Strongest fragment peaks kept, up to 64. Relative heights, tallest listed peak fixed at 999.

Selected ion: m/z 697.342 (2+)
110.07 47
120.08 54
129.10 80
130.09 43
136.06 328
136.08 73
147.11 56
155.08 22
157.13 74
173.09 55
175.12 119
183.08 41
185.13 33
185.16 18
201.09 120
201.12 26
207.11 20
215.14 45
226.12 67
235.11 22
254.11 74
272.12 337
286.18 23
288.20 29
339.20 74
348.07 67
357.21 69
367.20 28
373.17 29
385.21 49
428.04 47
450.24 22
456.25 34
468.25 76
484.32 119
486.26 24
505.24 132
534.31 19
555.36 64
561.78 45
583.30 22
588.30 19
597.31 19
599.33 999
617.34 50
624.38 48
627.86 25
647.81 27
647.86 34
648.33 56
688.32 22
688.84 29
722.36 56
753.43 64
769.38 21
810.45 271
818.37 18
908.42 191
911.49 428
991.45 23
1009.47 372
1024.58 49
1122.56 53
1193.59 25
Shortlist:
1. EAAITGES[Phospho]APVIR 99%
Mods: phosphorylation on S8 | Monoisotopic mass: 1392.6650 Da | Bonds covered: 9 of 12 | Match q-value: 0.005 | Order taken from the database: E1-A2, G6-E7, P10-V11
Labelled peaks:
y(1) +R	175.12
y(2) +I	288.20
y(4) +PV	484.32
y(5) +A	555.36
y(6) +S[Phospho]	722.36
y(8) +GE	908.42
y(9) +T	1009.47
y(9)++	505.24
y(10) +I	1122.56
y(10)++	561.78
y(11) +A	1193.59
y(11)++	597.31
b(2) +EA	201.09
b(3) +A	272.12
b(4) +I	385.21
b(5) +T	486.26
y(6)-H3PO4	624.38
y(7)-H3PO4	753.43
y(8)-H3PO4	810.45
y(9)-H3PO4	911.49
y(9)-H2O	991.45
y(9)-H3PO4++	456.25
y(10)-H3PO4	1024.58
y(11)-H2O++	588.30
b(2)-H2O	183.08
b(3)-H2O	254.11
b(4)-H2O	367.20
b(5)-H2O	468.25
a(2)	173.09
a(4)	357.21
int. AI-CO	157.13
int. AI	185.13
int. IT	215.14
int. AIT	286.18

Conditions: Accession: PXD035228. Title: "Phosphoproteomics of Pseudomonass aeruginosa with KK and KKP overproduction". The sample is from Pseudomonas aeruginosa PAO1. Sample conditions: strain: PAO1; genotype: overexpression of pfkA-pfkB-pfpC (KKP) from pHERD20T; treatment: L-arabinose induction; medium: LB with ampicillin. Protease for the digest: trypsin. The spectra come from Q Exactive HF, and fragmentation was by HCD.